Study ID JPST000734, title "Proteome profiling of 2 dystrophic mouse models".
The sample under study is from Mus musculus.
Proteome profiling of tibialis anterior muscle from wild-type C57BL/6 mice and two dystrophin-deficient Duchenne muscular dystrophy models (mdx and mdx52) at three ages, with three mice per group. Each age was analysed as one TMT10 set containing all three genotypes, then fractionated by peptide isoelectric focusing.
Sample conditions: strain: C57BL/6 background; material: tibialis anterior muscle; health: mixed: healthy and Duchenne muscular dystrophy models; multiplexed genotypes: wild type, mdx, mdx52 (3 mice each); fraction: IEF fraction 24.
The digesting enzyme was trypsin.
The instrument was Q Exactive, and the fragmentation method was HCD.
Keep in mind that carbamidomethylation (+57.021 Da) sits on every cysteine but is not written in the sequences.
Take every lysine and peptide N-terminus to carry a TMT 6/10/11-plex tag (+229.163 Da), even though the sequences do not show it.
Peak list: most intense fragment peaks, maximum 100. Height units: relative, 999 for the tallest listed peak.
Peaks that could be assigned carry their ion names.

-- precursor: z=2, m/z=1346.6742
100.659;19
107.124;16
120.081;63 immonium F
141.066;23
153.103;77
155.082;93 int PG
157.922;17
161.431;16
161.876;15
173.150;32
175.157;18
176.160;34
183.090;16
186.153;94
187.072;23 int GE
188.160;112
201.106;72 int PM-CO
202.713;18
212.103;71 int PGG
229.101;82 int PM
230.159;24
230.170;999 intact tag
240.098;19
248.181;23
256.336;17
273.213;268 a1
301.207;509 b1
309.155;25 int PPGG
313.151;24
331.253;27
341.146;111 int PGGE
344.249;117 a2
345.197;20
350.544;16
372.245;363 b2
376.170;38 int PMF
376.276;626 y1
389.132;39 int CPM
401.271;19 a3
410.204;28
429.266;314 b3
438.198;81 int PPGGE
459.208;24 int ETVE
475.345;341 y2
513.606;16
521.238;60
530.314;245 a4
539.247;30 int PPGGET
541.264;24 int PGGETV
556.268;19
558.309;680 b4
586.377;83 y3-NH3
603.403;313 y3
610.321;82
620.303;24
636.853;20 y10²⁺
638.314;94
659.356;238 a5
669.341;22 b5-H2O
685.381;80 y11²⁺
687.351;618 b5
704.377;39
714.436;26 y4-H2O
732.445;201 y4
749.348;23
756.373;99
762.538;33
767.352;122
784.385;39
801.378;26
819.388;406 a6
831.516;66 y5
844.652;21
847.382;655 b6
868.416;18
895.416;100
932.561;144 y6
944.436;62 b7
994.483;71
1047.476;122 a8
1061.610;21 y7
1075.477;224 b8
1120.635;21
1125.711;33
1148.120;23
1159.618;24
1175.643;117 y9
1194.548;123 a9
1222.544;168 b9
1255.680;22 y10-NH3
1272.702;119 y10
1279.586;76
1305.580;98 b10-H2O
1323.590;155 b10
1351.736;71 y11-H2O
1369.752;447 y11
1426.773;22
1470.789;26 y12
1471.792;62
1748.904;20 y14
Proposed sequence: AAGEECPMFTPPGGETVEQVK (secure)
Modified residues: only the fixed ones | Calculated mass: 2691.3290 Da | Error: +1.8 ppm | Bonds covered: 19 of 20 | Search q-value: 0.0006 | Source protein: Fructose-2,6-bisphosphatase TIGAR (Tigar, Q8BZA9) | Location: 109-129 | Stretches of unproven order: none